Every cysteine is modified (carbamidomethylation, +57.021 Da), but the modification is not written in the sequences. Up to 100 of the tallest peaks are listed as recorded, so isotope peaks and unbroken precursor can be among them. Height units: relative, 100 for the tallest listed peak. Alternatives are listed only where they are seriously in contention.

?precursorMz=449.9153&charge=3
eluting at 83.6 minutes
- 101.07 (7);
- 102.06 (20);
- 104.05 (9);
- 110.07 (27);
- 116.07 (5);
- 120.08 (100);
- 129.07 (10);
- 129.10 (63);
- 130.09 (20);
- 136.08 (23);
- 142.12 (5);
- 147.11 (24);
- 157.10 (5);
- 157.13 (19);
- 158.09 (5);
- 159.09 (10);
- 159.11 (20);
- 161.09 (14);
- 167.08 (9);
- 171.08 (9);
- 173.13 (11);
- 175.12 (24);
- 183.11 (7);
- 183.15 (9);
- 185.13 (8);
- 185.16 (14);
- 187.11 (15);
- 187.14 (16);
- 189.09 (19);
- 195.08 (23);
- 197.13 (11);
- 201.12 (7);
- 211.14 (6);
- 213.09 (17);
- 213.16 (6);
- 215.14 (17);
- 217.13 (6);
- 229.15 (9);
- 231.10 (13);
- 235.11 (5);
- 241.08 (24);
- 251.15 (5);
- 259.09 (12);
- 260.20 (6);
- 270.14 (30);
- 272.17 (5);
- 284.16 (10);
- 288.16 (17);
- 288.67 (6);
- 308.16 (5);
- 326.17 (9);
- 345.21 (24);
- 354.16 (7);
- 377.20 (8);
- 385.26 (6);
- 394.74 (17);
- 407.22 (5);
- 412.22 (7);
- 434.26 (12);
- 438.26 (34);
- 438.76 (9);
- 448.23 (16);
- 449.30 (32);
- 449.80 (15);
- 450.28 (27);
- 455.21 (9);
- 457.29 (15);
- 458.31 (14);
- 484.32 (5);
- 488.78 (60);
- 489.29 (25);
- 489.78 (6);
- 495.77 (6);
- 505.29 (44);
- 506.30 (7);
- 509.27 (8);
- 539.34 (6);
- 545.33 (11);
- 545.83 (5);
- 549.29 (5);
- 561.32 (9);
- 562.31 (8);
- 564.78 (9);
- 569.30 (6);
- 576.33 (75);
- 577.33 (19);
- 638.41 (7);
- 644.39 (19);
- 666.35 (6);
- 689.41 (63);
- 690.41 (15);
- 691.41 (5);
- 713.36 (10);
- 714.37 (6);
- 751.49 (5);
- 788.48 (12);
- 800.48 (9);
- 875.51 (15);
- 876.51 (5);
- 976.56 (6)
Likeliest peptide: EEITSVLAAMRK
Match probability: 99%
Chemical formula: C57H102N16O19S; Calculated monoisotopic mass: 1346.7228 Da; Precursor mass error: +1.0 ppm; Matched intensity: 47%; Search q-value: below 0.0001; Protein: 60S ribosomal protein L36 (NEMVEDRAFT_v1g191823, A7SNU0); Taxon: Nematostella vectensis; Order taken from the database: M10-R11
Assigned peaks: 576.33 -> y5, 129.10 -> y1-H2O, 689.41 -> y6, 488.78 -> y9^2, 505.29 -> y4, 438.26 -> y8^2, 270.14 -> TSV-H2O internal, 489.29 -> y9^2 iso1, 147.11 -> y1, 241.08 -> b2-H2O, 345.21 -> y6^2, 102.06 -> a1, 130.09 -> y1-NH3, 577.33 -> y5 iso1, 288.16 -> TSV internal, 394.74 -> y7^2, 690.41 -> y6 iso1, 875.51 -> y8, 231.10 -> a2, 788.48 -> y7, 434.26 -> y3, 259.09 -> b2, 545.33 -> y10^2, 455.21 -> b4-H2O, 438.76 -> y8^2 iso1, 104.05 -> imm. M, 506.30 -> y4 iso1, 354.16 -> b3-H2O, 489.78 -> y9^2 iso2, 288.67 -> y5^2, 976.56 -> y9, 876.51 -> y8 iso1, 545.83 -> y10^2 iso1

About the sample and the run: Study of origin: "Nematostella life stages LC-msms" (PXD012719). The analysed material came from Nematostella vectensis. The protein sample was treated with trypsin for digestion. Acquired on Q Exactive with HCD.